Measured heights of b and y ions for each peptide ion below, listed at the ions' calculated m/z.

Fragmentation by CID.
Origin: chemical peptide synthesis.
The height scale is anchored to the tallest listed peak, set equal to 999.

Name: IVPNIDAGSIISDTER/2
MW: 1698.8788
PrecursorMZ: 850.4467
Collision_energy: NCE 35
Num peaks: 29
304.162 1 y2
310.213 1 b3
405.209 7 y3
424.255 1 b4
520.236 9 y4
537.340 8 b5
582.281 1 y11²⁺
607.268 29 y5
652.366 4 b6
720.352 33 y6
723.404 11 b7
744.370 999 y14²⁺
780.425 4 b8
793.905 12 y15²⁺
833.436 12 y7
867.457 3 b9
920.468 9 y8
977.490 28 y9
980.541 10 b10
1048.527 19 y10
1093.625 16 b11
1163.554 34 y11
1180.657 4 b12
1276.638 8 y12
1295.684 3 b13
1390.681 3 y13
1396.732 2 b14
1487.734 20 y14
1525.774 1 b15

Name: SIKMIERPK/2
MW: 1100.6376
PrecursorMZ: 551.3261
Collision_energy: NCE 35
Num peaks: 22
201.123 22 b2
244.166 62 y2
265.158 2 y4²⁺
287.175 3 b5²⁺
321.700 2 y5²⁺
329.218 44 b3
387.221 95 y6²⁺
400.267 164 y3
429.747 43 b7²⁺
451.268 999 y7²⁺
460.259 234 b4
478.273 39 b8²⁺
507.810 39 y8²⁺
529.309 369 y4
573.343 81 b5
642.393 557 y5
702.385 97 b6
773.434 891 y6
858.487 152 b7
901.529 173 y7
955.539 11 b8
1014.613 1 y8

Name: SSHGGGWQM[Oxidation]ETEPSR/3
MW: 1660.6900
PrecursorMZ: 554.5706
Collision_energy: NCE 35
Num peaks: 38
175.071 29 b2
175.119 29 y1
180.106 20 y3²⁺
185.079 13 b4²⁺
242.101 3 b6²⁺
262.151 36 y2
295.151 73 y5²⁺
312.130 50 b3
335.141 92 b7²⁺
359.204 960 y3
369.152 38 b4
399.170 347 b8²⁺
426.173 44 b5
433.190 458 y7²⁺
472.688 565 b9²⁺
483.195 47 b6
488.246 624 y4
497.219 185 y8²⁺
537.209 938 b10²⁺
587.733 462 b11²⁺
589.294 999 y5
590.259 239 y9²⁺
618.769 20 y10²⁺
647.280 27 y11²⁺
652.254 939 b12²⁺
669.274 238 b7
675.791 61 y12²⁺
718.337 664 y6
744.296 66 b14²⁺
744.320 66 y13²⁺
787.836 7 y14²⁺
797.333 464 b8
865.372 422 y7
944.368 52 b9
993.431 5 y8
1073.411 35 b10
1174.458 7 b11
1303.501 11 b12

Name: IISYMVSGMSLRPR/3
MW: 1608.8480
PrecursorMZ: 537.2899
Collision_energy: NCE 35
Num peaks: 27
175.119 1 y1
227.175 59 b2
271.182 1 y4²⁺
272.172 1 y2
314.207 9 b3
380.218 1 y6²⁺
408.729 12 y7²⁺
428.273 1 y3
452.245 21 y8²⁺
477.271 3 b4
501.779 42 y9²⁺
541.357 1 y4
567.300 30 y10²⁺
608.311 3 b5
628.389 1 y5
648.831 55 y11²⁺
669.849 2 b12²⁺
692.347 999 y12²⁺
707.380 4 b6
718.375 2 b13²⁺
748.889 43 y13²⁺
759.429 1 y6
794.412 1 b7
816.451 1 y7
851.433 1 b8
903.483 1 y8
982.474 1 b9

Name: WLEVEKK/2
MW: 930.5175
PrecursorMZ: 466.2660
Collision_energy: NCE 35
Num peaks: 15
147.113 37 y1
252.163 1 y4²⁺
275.208 210 y2
300.171 256 b2
316.684 10 y5²⁺
373.226 21 y6²⁺
393.213 9 b6²⁺
404.250 52 y3
429.213 103 b3
503.319 185 y4
528.282 48 b4
632.361 999 y5
657.324 204 b5
745.445 171 y6
785.419 56 b6

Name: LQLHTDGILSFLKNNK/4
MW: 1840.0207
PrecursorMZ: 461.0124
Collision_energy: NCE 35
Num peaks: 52
131.081 4 y2²⁺
147.113 3 y1
188.103 1 y3²⁺
206.131 1 y5³⁺
242.150 119 b2
246.650 9 b4²⁺
252.150 7 y4²⁺
255.154 1 y6³⁺
261.156 9 y2
284.164 1 y7³⁺
297.174 10 b5²⁺
308.692 9 y5²⁺
321.859 4 y8³⁺
354.687 12 b6²⁺
355.234 18 b3
375.199 16 y3
382.227 11 y6²⁺
383.198 7 b7²⁺
416.903 16 y11³⁺
425.743 49 y7²⁺
439.740 9 b8²⁺
450.586 60 y12³⁺
482.285 50 y8²⁺
492.293 24 b4
496.272 105 y13³⁺
496.282 105 b9²⁺
503.294 23 y4
533.967 999 y14³⁺
538.827 11 y9²⁺
539.798 13 b10²⁺
565.646 45 b15³⁺
567.338 108 y10²⁺
576.653 160 y15³⁺
593.341 2 b5
616.378 25 y5
624.851 57 y11²⁺
669.874 1 b12²⁺
675.375 121 y12²⁺
708.367 2 b6
743.904 14 y13²⁺
763.446 5 y6
765.389 7 b7
790.943 3 b14²⁺
800.446 2 y14²⁺
850.478 10 y7
864.476 1 y15²⁺
878.473 10 b8
963.562 1 y8
991.557 1 b9
1076.646 1 y9
1078.589 1 b10
1248.695 1 y11

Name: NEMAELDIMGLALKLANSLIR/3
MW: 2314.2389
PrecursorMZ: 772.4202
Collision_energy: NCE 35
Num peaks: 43
244.093 98 b2
288.203 138 y2
337.203 3 y6²⁺
375.133 115 b3
401.287 34 y3
446.170 61 b4
488.319 36 y4
514.335 57 y9²⁺
575.213 98 b5
602.362 77 y5
606.395 49 y11²⁺
634.906 80 y12²⁺
673.399 135 y6
688.297 73 b6
700.426 143 y13²⁺
756.968 79 y14²⁺
765.389 45 b14²⁺
786.483 87 y7
803.324 76 b7
814.482 321 y15²⁺
821.931 50 b15²⁺
857.449 36 b16²⁺
871.024 497 y16²⁺
914.471 54 b17²⁺
914.578 54 y8
916.408 35 b8
935.545 622 y17²⁺
957.987 91 b18²⁺
971.064 999 y18²⁺
1014.529 56 b19²⁺
1027.662 53 y9
1047.448 42 b9
1098.699 28 y10
1101.105 32 y20²⁺
1104.470 13 b10
1211.783 9 y11
1217.554 20 b11
1268.805 6 y12
1288.591 13 b12
1401.675 12 b13
1512.929 1 y14
1627.956 1 y15
1713.891 1 b16

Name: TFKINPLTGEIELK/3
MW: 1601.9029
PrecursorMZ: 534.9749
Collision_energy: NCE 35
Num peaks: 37
147.113 1 y1
189.113 3 b3²⁺
195.123 1 y3²⁺
249.123 63 b2
260.197 194 y2
302.676 3 b5²⁺
316.187 2 y5²⁺
344.697 1 y6²⁺
351.203 374 b6²⁺
377.218 17 b3
389.239 35 y3
395.221 151 y7²⁺
407.745 604 b7²⁺
451.763 9 y8²⁺
458.269 500 b8²⁺
486.779 19 b9²⁺
490.302 21 b4
500.290 43 y9²⁺
502.324 58 y4
551.301 33 b10²⁺
557.311 2 y10²⁺
604.345 174 b5
607.843 37 b11²⁺
613.853 10 y11²⁺
631.366 59 y5
672.364 107 b12²⁺
688.388 403 y6
701.398 36 b6
728.906 73 b13²⁺
751.435 2 y13²⁺
789.435 999 y7
814.482 68 b7
902.519 5 y8
915.530 4 b8
972.551 2 b9
999.572 2 y9
1101.594 1 b10